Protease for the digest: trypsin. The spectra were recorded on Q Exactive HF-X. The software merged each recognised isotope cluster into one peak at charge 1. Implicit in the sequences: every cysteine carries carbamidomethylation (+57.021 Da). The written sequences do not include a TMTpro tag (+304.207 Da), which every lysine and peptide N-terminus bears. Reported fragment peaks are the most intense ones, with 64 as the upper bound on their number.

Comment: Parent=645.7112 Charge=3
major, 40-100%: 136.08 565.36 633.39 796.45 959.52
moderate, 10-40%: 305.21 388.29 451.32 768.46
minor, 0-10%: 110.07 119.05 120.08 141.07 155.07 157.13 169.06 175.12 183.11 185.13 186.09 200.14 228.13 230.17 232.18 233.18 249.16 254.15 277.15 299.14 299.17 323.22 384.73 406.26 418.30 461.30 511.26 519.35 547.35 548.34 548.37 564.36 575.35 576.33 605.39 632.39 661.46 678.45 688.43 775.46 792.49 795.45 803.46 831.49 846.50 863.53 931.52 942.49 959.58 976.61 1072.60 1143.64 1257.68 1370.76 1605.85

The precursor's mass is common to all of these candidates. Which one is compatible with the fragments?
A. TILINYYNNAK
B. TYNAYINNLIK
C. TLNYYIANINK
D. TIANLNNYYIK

Chosen: C (TLNYYIANINK). Ion matches (b and y): 3 for A, 2 for B, 15 for C and 3 for D.

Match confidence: very high
Fragment annotation: Imm-Y (136.08), int(IA-CO) (157.13), int(IA) (185.13), int(AN) (186.09), int(LN-CO) (200.14), int(LN) (228.13), int(YI-CO) (249.16), int(YI) (277.15), int(IAN) (299.17), intact tag (305.21), b1 (406.26), y1 (451.32), int(YYIA) (511.26), b2 (519.35), y2-H2O (547.35), y2-NH3 (548.34), y2 (565.36), a3 (605.39), b3 (633.39), y3 (678.45), a4 (768.46), y4-NH3 (775.46), y4 (792.49), b4 (796.45), y5-NH3 (846.50), y5 (863.53), a5 (931.52), b5-NH3 (942.49), b5 (959.52), y6-NH3 (959.58), y6 (976.61), b6 (1072.60), b7 (1143.64), b8 (1257.68), b9 (1370.76)